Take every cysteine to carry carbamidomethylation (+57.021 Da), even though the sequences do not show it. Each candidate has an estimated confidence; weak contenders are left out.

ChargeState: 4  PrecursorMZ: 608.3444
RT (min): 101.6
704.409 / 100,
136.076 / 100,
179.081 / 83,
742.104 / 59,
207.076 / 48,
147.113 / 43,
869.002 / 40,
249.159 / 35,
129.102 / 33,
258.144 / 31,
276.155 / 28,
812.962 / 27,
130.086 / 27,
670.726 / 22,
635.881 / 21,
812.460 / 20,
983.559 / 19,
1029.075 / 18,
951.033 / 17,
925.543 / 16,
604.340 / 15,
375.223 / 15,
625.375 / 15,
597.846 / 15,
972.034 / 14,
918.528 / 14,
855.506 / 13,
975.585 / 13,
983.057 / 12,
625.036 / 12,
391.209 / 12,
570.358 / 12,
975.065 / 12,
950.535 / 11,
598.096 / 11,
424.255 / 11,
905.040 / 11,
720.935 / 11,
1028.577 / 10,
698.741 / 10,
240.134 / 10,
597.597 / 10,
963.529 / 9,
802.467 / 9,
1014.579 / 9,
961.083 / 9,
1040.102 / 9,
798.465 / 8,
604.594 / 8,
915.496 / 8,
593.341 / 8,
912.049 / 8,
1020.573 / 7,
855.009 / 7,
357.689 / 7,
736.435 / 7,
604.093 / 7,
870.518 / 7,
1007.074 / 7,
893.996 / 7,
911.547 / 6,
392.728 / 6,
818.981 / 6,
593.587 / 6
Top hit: [Carbamyl]-YLTHRIYGLPFRTPALIVEK
ID confidence: 85%
Formula: C115H180N30O28 | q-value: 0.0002 | Protein: Dynein light intermediate chain (LOC113507896, A0A7E5X1S9) | Species: Trichoplusia ni | Measured neutral mass: 2429.348 Da | Residues the ladder does not order: G8-L9, P10-A15
Ions assigned: 129.102 -> y1-H2O; 130.086 -> y1-NH3; 136.076 -> imm Y; 147.113 -> y1; 179.081 -> a1; 207.076 -> b1; 258.144 -> y2-H2O; 276.155 -> y2; 357.689 -> b5++; 375.223 -> y3; 424.255 -> y11+++; 604.093 -> prec-NH3++++; 604.340 -> prec-NH3++++ iso1; 604.594 -> prec-NH3++++ iso2; 625.036 -> y16+++; 625.375 -> y16+++ iso1; 635.881 -> y11++; 670.726 -> y17+++; 704.409 -> y18+++; 720.935 -> y13++; 742.104 -> y19+++; 802.467 -> y14++; 915.496 -> b15++; 963.529 -> b16-NH3++; 972.034 -> b16++; 1028.577 -> b17++; 1029.075 -> b17++ iso1

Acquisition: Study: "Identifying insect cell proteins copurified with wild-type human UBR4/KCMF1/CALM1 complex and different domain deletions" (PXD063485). Organism(s): Trichoplusia ni. The peptides come from proteins digested with trypsin. Precursors were fragmented using HCD; instrument: Orbitrap Exploris 480.